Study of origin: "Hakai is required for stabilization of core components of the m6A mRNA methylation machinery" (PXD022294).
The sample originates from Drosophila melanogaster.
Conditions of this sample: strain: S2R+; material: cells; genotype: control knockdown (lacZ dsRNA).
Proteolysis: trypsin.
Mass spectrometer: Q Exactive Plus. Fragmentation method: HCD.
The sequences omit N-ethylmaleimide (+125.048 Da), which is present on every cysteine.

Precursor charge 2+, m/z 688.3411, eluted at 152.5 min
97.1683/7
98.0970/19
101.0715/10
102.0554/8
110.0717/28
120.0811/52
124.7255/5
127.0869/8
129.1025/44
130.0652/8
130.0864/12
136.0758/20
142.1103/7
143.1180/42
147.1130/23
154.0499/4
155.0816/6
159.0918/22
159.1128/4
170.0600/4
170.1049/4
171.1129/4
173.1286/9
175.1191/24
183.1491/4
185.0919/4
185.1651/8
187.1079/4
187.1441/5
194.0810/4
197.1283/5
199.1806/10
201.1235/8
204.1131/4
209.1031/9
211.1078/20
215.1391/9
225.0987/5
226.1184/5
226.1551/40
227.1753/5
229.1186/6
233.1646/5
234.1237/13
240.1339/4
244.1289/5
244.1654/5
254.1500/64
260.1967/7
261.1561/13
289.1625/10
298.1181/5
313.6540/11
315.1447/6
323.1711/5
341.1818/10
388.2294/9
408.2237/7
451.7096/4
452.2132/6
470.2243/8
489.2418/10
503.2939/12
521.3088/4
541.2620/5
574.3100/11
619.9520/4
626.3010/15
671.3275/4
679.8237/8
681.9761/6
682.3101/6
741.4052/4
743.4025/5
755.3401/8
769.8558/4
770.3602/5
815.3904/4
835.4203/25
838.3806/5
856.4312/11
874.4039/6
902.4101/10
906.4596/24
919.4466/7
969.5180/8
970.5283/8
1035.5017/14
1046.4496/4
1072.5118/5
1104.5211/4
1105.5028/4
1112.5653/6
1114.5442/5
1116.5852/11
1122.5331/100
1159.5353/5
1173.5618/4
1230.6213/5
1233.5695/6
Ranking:
1) [+26.0157]-VQSEAFNWVNR, probable, 85%
PTMs: an acetaldehyde adduct on the N-terminus
Monoisotopic mass: 1374.6680 Da
Mass error: -0.3 ppm
Explained intensity: 44%
Backbone bonds with an ion: 8 of 10
Observed mass: 1374.668 Da
Annotated peaks: 175.1191 -> y1 | 289.1625 -> y2 | 388.2294 -> y3 | 574.3100 -> y4 | 835.4203 -> y6 | 906.4596 -> y7 | 1035.5017 -> y8 | 1122.5331 -> y9 | 254.1500 -> b2 | 341.1818 -> b3 | 470.2243 -> b4 | 541.2620 -> b5 | 671.3275 -> y5-NH3 | 1104.5211 -> y9-H2O | 1105.5028 -> y9-NH3 | 1233.5695 -> y10-NH3 | 323.1711 -> b3-H2O | 452.2132 -> b4-H2O | 98.0970 -> a1 | 226.1551 -> a2 | 679.8237 -> precursor-NH3^2+ | 101.0715 -> Q immonium | 102.0554 -> E immonium | 120.0811 -> F immonium | 159.0918 -> W immonium